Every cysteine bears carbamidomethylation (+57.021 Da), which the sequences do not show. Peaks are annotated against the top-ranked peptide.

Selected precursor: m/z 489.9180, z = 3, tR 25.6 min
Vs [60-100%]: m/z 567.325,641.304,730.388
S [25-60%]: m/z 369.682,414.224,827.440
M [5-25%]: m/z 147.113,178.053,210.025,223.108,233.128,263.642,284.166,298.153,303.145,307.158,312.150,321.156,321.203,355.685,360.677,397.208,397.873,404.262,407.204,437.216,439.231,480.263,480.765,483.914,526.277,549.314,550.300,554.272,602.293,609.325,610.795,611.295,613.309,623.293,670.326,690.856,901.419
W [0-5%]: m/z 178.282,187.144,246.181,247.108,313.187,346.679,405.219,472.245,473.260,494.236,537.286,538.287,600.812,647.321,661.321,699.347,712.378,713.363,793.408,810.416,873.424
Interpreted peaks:
147.113  y1
404.262  y3
567.325  y4
284.166  y4^2
730.388  y5
827.440  y6
414.224  y6^2
609.325  y9^2
690.856  y10^2
407.204  b3
554.272  b4
641.304  b5
321.156  b5^2
369.682  b6^2
901.419  b7
610.795  b9^2
661.321  b10^2
549.314  y4-H2O
550.300  y4-NH3
712.378  y5-H2O
713.363  y5-NH3
810.416  y6-NH3
405.219  y6-H2O^2
600.812  y9-NH3^2
623.293  b5-H2O
312.150  b5-H2O^2
360.677  b6-H2O^2
223.108  a2
526.277  a4
613.309  a5
873.424  a7
483.914  precursor-H2O^3
611.295  b9^2 13C
Assignment: SYRFSPYYRTK
How sure: almost certain, 99%
Not ruled out: none found
PTMs: none
Molecular formula: C69H98N18O18
Theoretical neutral mass: 1466.7306 Da
Precursor mass error: +1.0 ppm
Matched intensity: 74%
Bond coverage: 10 of 10
Order taken from the database: none

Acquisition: Species listed for the study: Homo sapiens and Mus musculus. Conditions of this sample: genotype: JMJD5 wild type. Digestion of the proteins employed trypsin. Note that the data were acquired on Orbitrap Fusion Lumos with HCD fragmentation.